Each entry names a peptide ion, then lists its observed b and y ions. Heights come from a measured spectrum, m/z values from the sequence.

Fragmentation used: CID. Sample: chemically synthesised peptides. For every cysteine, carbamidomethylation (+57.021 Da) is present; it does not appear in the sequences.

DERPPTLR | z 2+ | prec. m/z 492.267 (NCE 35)
{434.754, 1000} <y7^2+>, {370.232, 130} <y6^2+>,
{583.356, 120} <y5>, {401.178, 40} <b3>,
{809.415, 30} <b7>, {175.119, 20} <y1>

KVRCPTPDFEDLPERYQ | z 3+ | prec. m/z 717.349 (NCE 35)
{692.336, 1000} <y5>, {673.314, 620} <b11^2+>,
{805.420, 280} <y6>, {477.745, 260} <b8^2+>,
{920.447, 250} <y7>, {729.856, 240} <b12^2+>,
{1002.486, 230} <b16^2+>, {615.800, 200} <b10^2+>,
{1011.473, 150} <y16^2+>, {704.823, 110} <y11^2+>,
{1196.558, 110} <y9>, {961.939, 100} <y15^2+>,
{551.279, 90} <b9^2+>, {595.283, 70} <y4>,
{954.483, 70} <b8>, {1049.490, 70} <y8>,
{346.672, 60} <y5^2+>, {466.241, 60} <y3>,
{742.403, 60} <b6>, {371.705, 50} <b6^2+>,
{656.296, 50} <y10^2+>, {778.382, 40} <b13^2+>,
{842.904, 30} <b14^2+>, {310.140, 20} <y2>,
{384.272, 20} <b3>, {420.231, 20} <b7^2+>,
{460.727, 20} <y7^2+>, {544.302, 20} <b4>,
{598.783, 20} <y9^2+>, {641.355, 20} <b5>,
{803.873, 20} <y13^2+>, {839.456, 20} <b7>,
{883.888, 20} <y14^2+>, {1345.620, 20} <b11>,
{1408.638, 20} <y11>, {1458.705, 20} <b12>,
{403.214, 10} <y6^2+>, {525.249, 10} <y8^2+>,
{1101.551, 10} <b9>, {1311.585, 10} <y10>

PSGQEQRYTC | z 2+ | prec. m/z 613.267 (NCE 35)
{524.246, 1000} <b9^2+>, {1047.485, 667} <b9>,
{1041.442, 506} <y8>, {727.319, 469} <y5>,
{946.438, 420} <b8>, {499.215, 358} <b5>,
{564.741, 358} <y9^2+>, {599.261, 321} <y4>,
{856.362, 296} <y6>, {1128.474, 247} <y9>,
{783.374, 222} <b7>, {280.096, 198} <y2>,
{370.172, 148} <b4>, {521.225, 148} <y8^2+>,
{179.048, 136} <y1>, {392.191, 123} <b7^2+>,
{473.723, 123} <b8^2+>, {984.420, 99} <y7>,
{443.159, 74} <y3>, {242.114, 62} <b3>,
{492.714, 62} <y7^2+>, {627.273, 62} <b6>,
{185.092, 49} <b2>

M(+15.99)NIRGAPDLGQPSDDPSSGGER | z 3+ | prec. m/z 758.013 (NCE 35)
{552.234, 1000} <y11^2+>, {585.290, 610} <b11^2+>,
{1103.460, 530} <y11>, {1169.573, 410} <b11>,
{689.321, 170} <y7>, {659.329, 130} <b6>,
{792.360, 100} <b15^2+>, {492.750, 90} <b9^2+>,
{633.817, 90} <b12^2+>, {807.356, 90} <y16^2+>,
{984.493, 80} <b9>, {734.846, 70} <b14^2+>,
{644.774, 60} <y13^2+>, {804.348, 60} <y8>,
{871.409, 60} <b8>, {1041.515, 60} <b10>,
{616.263, 50} <y12^2+>, {701.316, 50} <y14^2+>,
{1006.407, 50} <y10>, {521.261, 40} <b10^2+>,
{677.333, 40} <b13^2+>, {919.375, 40} <y9>,
{949.435, 30} <y19^2+>, {1049.461, 30} <b21^2+>,
{436.208, 20} <b8^2+>, {505.237, 20} <y5>,
{592.269, 20} <y6>, {884.402, 20} <b17^2+>,
{927.918, 20} <b18^2+>, {418.204, 10} <y4>,
{531.271, 10} <b4>, {1288.540, 10} <y13>

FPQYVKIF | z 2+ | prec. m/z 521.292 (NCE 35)
{447.758, 1000} <y7^2+>, {797.456, 190} <y6>,
{669.397, 110} <y5>, {894.508, 60} <y7>,
{245.128, 40} <b2>, {399.231, 40} <y6^2+>,
{407.265, 40} <y3>, {506.334, 40} <y4>,
{373.187, 20} <b3>, {635.319, 20} <b5>

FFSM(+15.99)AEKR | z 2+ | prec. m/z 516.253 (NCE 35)
{737.361, 1000} <y6>, {303.214, 900} <y2>,
{369.184, 680} <y6^2+>, {442.718, 390} <y7^2+>,
{729.291, 370} <b6>, {295.144, 240} <b2>,
{503.294, 170} <y4>, {175.119, 140} <y1>,
{650.329, 110} <y5>, {382.176, 80} <b3>,
{432.257, 70} <y3>, {884.429, 50} <y7>,
{857.386, 40} <b7>, {325.668, 30} <y5^2+>,
{529.212, 30} <b4>, {600.249, 20} <b5>

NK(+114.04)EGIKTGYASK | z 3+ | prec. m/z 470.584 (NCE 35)
{648.351, 1000} <y11^2+>, {527.282, 520} <y10^2+>,
{462.761, 320} <y9^2+>, {626.314, 150} <y6>,
{377.708, 120} <y7^2+>, {525.267, 110} <y5>,
{357.188, 100} <b2>, {443.243, 80} <b7^2+>,
{656.336, 80} <b5>, {305.182, 60} <y3>,
{434.250, 60} <y8^2+>, {486.231, 60} <b3>,
{313.661, 40} <y6^2+>, {392.719, 30} <b6^2+>,
{632.320, 30} <b11^2+>, {234.145, 20} <y2>,
{243.619, 20} <b3^2+>, {543.252, 20} <b4>,
{553.285, 20} <b9^2+>, {588.804, 20} <b10^2+>,
{147.113, 10} <y1>, {754.409, 10} <y7>,
{784.431, 10} <b6>